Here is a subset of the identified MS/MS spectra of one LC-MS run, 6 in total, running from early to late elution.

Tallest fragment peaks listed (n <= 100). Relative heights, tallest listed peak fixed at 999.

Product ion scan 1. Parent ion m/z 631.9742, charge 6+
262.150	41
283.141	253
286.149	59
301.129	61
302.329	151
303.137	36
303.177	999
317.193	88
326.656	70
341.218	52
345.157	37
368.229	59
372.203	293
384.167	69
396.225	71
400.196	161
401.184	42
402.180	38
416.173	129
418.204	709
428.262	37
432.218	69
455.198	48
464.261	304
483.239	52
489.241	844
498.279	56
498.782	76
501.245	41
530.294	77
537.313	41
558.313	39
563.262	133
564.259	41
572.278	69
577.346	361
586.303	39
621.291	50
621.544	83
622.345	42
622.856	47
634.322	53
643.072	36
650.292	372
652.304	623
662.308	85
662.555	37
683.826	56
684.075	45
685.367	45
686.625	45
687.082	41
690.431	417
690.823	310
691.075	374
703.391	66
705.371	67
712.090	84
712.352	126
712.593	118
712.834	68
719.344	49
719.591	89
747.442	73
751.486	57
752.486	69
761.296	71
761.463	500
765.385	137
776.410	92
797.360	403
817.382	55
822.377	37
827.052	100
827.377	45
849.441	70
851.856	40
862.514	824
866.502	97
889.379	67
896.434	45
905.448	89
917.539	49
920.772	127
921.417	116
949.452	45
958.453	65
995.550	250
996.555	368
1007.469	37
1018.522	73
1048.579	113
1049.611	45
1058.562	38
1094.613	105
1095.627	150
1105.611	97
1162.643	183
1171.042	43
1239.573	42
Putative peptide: FMHSEEKPDTELEEFAHLGIHPANIFLYADGAR picked at isotope +2
ID confidence: 0.85
Competing matches: FMHSEEKPDTELEEFAHLGIHPAN[+0.9840]IFLYADGAR picked at isotope +1 (prob. 0.05)
Matched intensity: 33%
Cleavages seen: 14 of 32
Order taken from the database: F1-H3, S4-E6, P8-E14, F15-H17, L18-I20, P22-N24, G31-R33
Labelled peaks, assuming the first: {"283.141": "internal PAN", "286.149": "y3-NH3", "303.177": "y3", "326.656": "y6(2+)", "396.225": "internal PANI", "400.196": "y4-H2O", "401.184": "y4-NH3", "416.173": "b3", "418.204": "y4", "489.241": "y5", "652.304": "y6", "686.625": "b17(3+)", "761.296": "b6", "765.385": "y7", "851.856": "b14(2+)", "889.379": "b7", "920.772": "b24(3+)", "958.453": "b25(3+)", "1007.469": "b26(3+)", "1171.042": "b20(2+)", "1239.573": "b21(2+)"}

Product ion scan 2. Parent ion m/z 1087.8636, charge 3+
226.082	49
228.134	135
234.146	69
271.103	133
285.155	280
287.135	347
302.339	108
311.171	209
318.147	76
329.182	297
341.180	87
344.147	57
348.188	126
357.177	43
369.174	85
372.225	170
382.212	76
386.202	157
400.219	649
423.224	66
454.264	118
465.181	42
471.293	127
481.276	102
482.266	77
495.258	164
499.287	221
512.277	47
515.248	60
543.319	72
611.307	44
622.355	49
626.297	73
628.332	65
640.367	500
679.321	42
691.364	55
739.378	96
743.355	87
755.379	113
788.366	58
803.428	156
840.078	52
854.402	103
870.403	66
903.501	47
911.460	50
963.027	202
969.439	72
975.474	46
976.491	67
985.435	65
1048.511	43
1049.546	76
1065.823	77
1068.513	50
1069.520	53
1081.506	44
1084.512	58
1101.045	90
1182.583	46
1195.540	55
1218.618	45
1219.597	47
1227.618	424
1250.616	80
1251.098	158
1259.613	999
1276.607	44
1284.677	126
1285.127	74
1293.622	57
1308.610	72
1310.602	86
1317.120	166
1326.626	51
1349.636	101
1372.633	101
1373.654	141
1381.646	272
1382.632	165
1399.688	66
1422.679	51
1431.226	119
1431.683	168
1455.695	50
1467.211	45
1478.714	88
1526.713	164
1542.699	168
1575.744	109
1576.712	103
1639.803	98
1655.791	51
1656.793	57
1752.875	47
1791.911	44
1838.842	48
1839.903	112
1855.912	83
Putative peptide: LTNAVEDPGYM[+15.9949]TLSLISENKVDDLMFNSK picked at isotope +1
ID confidence: 0.85
Competing matches: LTNAVEDPGYMTLSLISENKVDDLM[+15.9949]FNSK picked at isotope +1 (prob. 0.10)
Matched intensity: 59%
Cleavages seen: 19 of 28
Order taken from the database: L1-N3, P8-G9, M11-L13, S17-K20, S28-K29
Labelled peaks, assuming the first: {"234.146": "y2", "285.155": "internal NAV", "287.135": "internal TNA", "311.171": "b3-H2O", "318.147": "internal PGY", "329.182": "b3", "344.147": "internal VED", "348.188": "y3", "372.225": "a4", "382.212": "b4-H2O", "386.202": "internal TNAV", "400.219": "b4", "465.181": "internal PGYM[+15.9949]", "471.293": "a5", "481.276": "b5-H2O", "482.266": "b5-NH3", "495.258": "y4", "499.287": "b5", "611.307": "b6-NH3", "626.297": "y5", "628.332": "b6", "739.378": "y6", "743.355": "b7", "854.402": "y7", "911.460": "y16-H2O(2+)", "969.439": "y8", "1068.513": "y9", "1069.520": "y9+i", "1081.506": "precursor-H2O(3+)", "1101.045": "y19(2+)", "1182.583": "y20(2+)", "1227.618": "y22-CH4SO(2+)", "1250.616": "y22-H2O(2+)", "1251.098": "y22-NH3(2+)", "1259.613": "y22(2+)", "1285.127": "y23-CH4SO(2+)", "1293.622": "y11-NH3", "1308.610": "y23-NH3(2+)", "1317.120": "y23(2+)", "1372.633": "y24-H2O(2+)", "1381.646": "y24(2+)", "1422.679": "y12-NH3", "1526.713": "y13", "1639.803": "y14", "1752.875": "y15", "1839.903": "y16"}

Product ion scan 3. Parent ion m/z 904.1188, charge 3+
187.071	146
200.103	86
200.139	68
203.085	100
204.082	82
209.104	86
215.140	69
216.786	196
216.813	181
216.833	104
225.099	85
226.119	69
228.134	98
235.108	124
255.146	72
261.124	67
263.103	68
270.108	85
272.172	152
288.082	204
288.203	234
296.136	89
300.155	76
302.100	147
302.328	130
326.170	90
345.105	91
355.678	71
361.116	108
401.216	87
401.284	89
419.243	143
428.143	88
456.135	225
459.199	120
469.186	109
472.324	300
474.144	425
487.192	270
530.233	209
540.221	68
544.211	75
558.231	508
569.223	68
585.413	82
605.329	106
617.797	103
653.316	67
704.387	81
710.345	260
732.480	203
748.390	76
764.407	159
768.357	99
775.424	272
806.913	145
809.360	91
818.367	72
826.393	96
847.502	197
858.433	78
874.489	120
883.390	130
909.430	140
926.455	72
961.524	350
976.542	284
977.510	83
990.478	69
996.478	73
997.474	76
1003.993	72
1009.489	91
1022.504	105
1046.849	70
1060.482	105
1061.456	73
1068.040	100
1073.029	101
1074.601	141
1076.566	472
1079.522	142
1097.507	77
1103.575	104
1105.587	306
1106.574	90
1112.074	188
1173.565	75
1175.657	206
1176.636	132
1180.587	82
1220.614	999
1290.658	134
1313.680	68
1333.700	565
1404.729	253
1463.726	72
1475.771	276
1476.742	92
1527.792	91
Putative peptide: DFSHAPLDITHANDTISVAVWFPR picked at isotope +1
ID confidence: 0.99
Matched intensity: 41%
Cleavages seen: 19 of 23
Order taken from the database: D1-F2, S3-H4, P6-L7, P23-R24
Labelled peaks: {"235.108": "a2", "255.146": "y2-NH3", "263.103": "b2", "272.172": "y2", "296.136": "internal SHA", "326.170": "internal PLD", "419.243": "y3", "459.199": "a4", "469.186": "b4-H2O", "487.192": "b4", "530.233": "a5", "540.221": "b5-H2O", "558.231": "b5", "605.329": "y4", "617.797": "b11(2+)", "653.316": "b12(2+)", "704.387": "y5", "710.345": "b13(2+)", "768.357": "b7", "775.424": "y6", "806.913": "y14(2+)", "809.360": "b15-H2O(2+)", "818.367": "b15(2+)", "874.489": "y7", "883.390": "b8", "909.430": "b17-H2O(2+)", "961.524": "y8", "996.478": "b9", "997.474": "b9+i", "1068.040": "y19-NH3(2+)", "1074.601": "y9", "1076.566": "y19(2+)", "1079.522": "b10-H2O", "1103.575": "y20-NH3(2+)", "1112.074": "y20(2+)", "1175.657": "y10", "1404.729": "y12", "1475.771": "y13"}

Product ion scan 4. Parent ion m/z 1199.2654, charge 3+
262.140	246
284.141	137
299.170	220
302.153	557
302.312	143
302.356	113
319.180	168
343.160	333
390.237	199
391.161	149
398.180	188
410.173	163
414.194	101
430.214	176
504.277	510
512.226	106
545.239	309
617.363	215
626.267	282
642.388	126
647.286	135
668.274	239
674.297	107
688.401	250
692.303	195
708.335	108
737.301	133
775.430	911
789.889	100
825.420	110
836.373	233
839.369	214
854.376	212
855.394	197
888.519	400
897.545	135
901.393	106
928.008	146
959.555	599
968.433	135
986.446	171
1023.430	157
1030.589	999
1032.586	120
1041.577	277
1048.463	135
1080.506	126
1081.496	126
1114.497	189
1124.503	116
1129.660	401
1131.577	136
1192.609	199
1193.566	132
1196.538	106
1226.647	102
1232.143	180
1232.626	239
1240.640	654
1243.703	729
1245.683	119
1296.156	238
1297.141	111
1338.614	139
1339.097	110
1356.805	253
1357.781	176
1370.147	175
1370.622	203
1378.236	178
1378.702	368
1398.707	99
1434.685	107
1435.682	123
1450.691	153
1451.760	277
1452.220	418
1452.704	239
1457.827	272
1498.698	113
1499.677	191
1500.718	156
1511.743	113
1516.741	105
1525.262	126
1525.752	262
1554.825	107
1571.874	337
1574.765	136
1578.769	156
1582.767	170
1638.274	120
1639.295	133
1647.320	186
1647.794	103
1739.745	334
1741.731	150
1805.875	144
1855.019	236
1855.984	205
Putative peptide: MAVQDFFFQPHYNNPWNTLNVAAISAINKKD picked at isotope +2
ID confidence: 0.85
Competing matches: MAVQDFFFQPHYNN[+0.9840]PWNTLNVAAISAINKKD picked at isotope +1 (prob. 0.05)
Matched intensity: 58%
Cleavages seen: 22 of 30
Order taken from the database: M1-V3, P10-N14, P15-W16, K30-D31
Labelled peaks, assuming the first: {"262.140": "y2", "284.141": "b3-H2O", "299.170": "internal AVQ", "302.153": "b3", "343.160": "internal VQD", "390.237": "y3", "391.161": "internal QDF", "398.180": "internal PHY", "410.173": "internal DFF", "430.214": "b4", "504.277": "y4", "512.226": "internal PHYN", "545.239": "b5", "617.363": "y5", "626.267": "internal PHYNN", "674.297": "b6-H2O", "688.401": "y6", "692.303": "b6", "775.430": "y7", "839.369": "b7", "888.519": "y8", "928.008": "y17(2+)", "959.555": "y9", "968.433": "b8-H2O", "986.446": "b8", "1030.589": "y10", "1114.497": "b9", "1129.660": "y11", "1192.609": "precursor-H2O(3+)", "1232.143": "y22-NH3(2+)", "1240.640": "y22(2+)", "1243.703": "y12", "1296.156": "y23-NH3(2+)", "1356.805": "y13", "1457.827": "y14", "1516.741": "y26-NH3(2+)", "1525.262": "y26(2+)", "1525.752": "y26(2+)+i", "1571.874": "y15", "1582.767": "y27(2+)", "1739.745": "b14", "1855.019": "y17"}

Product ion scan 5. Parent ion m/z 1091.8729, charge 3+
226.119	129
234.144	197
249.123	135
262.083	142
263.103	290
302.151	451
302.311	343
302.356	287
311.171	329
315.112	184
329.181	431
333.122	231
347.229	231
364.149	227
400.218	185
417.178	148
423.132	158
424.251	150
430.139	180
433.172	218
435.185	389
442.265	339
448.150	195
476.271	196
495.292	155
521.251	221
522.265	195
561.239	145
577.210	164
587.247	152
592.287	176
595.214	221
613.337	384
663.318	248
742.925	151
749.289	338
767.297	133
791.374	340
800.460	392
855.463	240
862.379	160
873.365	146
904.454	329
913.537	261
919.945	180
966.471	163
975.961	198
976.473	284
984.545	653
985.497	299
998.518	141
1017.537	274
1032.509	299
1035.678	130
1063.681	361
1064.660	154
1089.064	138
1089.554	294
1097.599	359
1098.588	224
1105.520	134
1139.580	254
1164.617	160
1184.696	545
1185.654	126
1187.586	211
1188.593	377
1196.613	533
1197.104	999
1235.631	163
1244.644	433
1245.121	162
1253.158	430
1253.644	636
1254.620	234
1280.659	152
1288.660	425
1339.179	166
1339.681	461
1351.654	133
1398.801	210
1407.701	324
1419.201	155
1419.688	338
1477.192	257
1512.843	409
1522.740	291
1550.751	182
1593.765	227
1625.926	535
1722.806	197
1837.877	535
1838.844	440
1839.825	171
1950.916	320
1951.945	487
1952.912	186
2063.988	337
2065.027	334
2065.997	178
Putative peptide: ATFDC[+57.0215]TAINTIIIDEADYFIENKHEISK picked at isotope +2
ID confidence: 0.95
Matched intensity: 47%
Cleavages seen: 21 of 27
Order taken from the database: A1-D4, I20-E21, N22-K23, S27-K28
Labelled peaks: {"234.144": "y2", "302.151": "b3-H2O", "311.171": "internal INT-H2O", "315.112": "internal C[+57.0215]TA-H2O", "329.181": "internal INT", "333.122": "internal C[+57.0215]TA", "347.229": "y3", "364.149": "internal TFD", "400.218": "internal TAIN", "417.178": "b4-H2O", "423.132": "internal FDC[+57.0215]", "435.185": "b4", "442.265": "internal INTI", "448.150": "internal DC[+57.0215]TA", "476.271": "y4", "577.210": "b5-H2O", "595.214": "b5", "613.337": "y5", "749.289": "b7-H2O", "767.297": "b7", "855.463": "y7", "862.379": "b8-H2O", "975.961": "y16(2+)", "1032.509": "y17(2+)", "1089.064": "y18(2+)", "1097.599": "y9", "1139.580": "y19(2+)", "1187.586": "y20-H2O(2+)", "1196.613": "y20(2+)", "1197.104": "y20(2+)+i", "1244.644": "y10", "1253.158": "y21(2+)", "1288.660": "y22(2+)", "1339.179": "y23(2+)", "1339.681": "y23(2+)+i", "1407.701": "y11", "1419.201": "y24(2+)", "1522.740": "y12", "1593.765": "y13", "1722.806": "y14", "1837.877": "y15", "1950.916": "y16", "2063.988": "y17"}

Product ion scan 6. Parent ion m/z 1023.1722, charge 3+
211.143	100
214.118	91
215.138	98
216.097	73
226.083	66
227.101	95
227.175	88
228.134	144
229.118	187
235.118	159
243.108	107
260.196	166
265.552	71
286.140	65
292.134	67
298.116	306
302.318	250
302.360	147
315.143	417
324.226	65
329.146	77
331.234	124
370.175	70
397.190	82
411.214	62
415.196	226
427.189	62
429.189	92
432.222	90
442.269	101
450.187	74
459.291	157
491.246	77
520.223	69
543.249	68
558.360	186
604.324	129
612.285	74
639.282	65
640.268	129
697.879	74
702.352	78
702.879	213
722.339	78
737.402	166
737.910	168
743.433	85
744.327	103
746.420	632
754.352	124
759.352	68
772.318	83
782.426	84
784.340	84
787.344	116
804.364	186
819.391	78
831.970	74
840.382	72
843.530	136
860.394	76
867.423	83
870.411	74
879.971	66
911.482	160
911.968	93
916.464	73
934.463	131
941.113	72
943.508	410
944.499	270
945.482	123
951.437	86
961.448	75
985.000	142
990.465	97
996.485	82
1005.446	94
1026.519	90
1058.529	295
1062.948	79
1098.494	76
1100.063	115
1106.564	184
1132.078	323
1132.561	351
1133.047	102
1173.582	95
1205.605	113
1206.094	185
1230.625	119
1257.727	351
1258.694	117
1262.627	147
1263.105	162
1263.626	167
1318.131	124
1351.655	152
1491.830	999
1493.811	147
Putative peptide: DLWQNFFFM[+15.9949]C[+57.0215]GIPHGSGNVTAIVQALK picked at isotope +1
ID confidence: 0.99
Matched intensity: 51%
Cleavages seen: 17 of 26
Order taken from the database: D1-L2, C10-I12, G15-N18, T20-I22, L26-K27
Labelled peaks: {"211.143": "internal IP", "214.118": "internal NV", "228.134": "internal VQ", "229.118": "b2", "235.118": "internal PH", "243.108": "internal QN", "260.196": "y2", "315.143": "internal WQ", "331.234": "y3", "397.190": "b3-H2O", "415.196": "b3", "429.189": "internal WQN", "442.269": "y4-NH3", "459.291": "y4", "543.249": "b4", "558.360": "y5", "639.282": "b5-H2O", "640.268": "b5-NH3", "697.879": "y14(2+)", "737.402": "y15-H2O(2+)", "737.910": "y15-NH3(2+)", "746.420": "y15(2+)", "787.344": "b6-NH3", "804.364": "b6", "843.530": "y8", "911.482": "y18(2+)", "951.437": "b7", "985.000": "y19(2+)", "1058.529": "y20(2+)", "1062.948": "b18(2+)", "1098.494": "b8", "1100.063": "y21-CH4SO(2+)", "1132.078": "y21(2+)", "1205.605": "y22(2+)", "1230.625": "y23-CH4SO(2+)", "1257.727": "y13", "1262.627": "y23(2+)", "1318.131": "y24-NH3(2+)", "1491.830": "y15"}

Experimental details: This sample is of Giardia duodenalis assemblage B origin. Sample conditions: strain: WBC6; material: trophozoites; genotype: wild type (untransfected); medium: modified TYI-S-33. Enzyme: trypsin. MS/MS on Q Exactive HF, fragmentation by HCD.